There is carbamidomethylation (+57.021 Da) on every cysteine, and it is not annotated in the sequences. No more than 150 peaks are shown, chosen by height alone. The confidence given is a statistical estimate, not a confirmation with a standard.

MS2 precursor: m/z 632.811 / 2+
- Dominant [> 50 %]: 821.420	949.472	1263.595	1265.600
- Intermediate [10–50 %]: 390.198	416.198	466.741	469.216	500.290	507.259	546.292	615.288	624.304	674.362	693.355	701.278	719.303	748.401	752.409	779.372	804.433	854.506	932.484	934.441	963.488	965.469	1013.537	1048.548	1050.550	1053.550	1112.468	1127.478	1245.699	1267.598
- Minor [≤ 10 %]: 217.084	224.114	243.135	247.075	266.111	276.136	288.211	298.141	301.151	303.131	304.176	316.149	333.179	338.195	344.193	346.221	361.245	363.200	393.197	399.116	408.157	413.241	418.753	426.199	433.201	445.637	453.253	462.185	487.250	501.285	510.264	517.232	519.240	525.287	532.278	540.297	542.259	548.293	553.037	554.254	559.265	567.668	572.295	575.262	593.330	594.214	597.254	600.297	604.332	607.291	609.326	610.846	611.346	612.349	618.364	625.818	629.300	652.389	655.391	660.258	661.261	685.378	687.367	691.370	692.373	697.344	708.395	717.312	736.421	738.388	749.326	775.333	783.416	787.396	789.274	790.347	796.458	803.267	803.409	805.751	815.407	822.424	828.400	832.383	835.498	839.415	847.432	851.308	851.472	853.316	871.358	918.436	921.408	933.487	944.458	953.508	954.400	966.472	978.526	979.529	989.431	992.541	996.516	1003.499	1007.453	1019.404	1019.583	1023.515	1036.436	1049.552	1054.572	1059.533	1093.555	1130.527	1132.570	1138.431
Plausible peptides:
1. SEVQQFLEER (prob. 99%)
Molecular formula: C54H85N15O20
Intensity explained: 18%
Cleavages seen: 6 of 9
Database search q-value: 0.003
Order not fixed by the main ion series: S1-E2, E8-R10
Peaks accounted for:
  217.084 b2
  298.141 b3-H2O
  316.149 b3
  426.199 b4-H2O
  433.201 y3
  546.292 y4
  554.254 b5-H2O
  624.304 precursor-NH3(2+)
  693.355 y5
  803.409 y6-H2O
  815.407 b7-NH3
  821.420 y6
  822.424 y6+i
  944.458 b8-NH3
  949.472 y7
  1048.548 y8
  1049.552 y8+i

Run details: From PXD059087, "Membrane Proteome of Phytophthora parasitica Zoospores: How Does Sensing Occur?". This one is from Phytophthora nicotianae. Conditions of this sample: material: zoospore flagella membrane fraction; time: zoospore stage; medium: V8 liquid medium, then 2% water agar for 7 days, zoospores released in water; extract: membrane-enriched (Mem-PER), SDS-PAGE gel band in-gel tryptic digest. Enzymatic digestion was performed using trypsin. The data come from timsTOF Pro.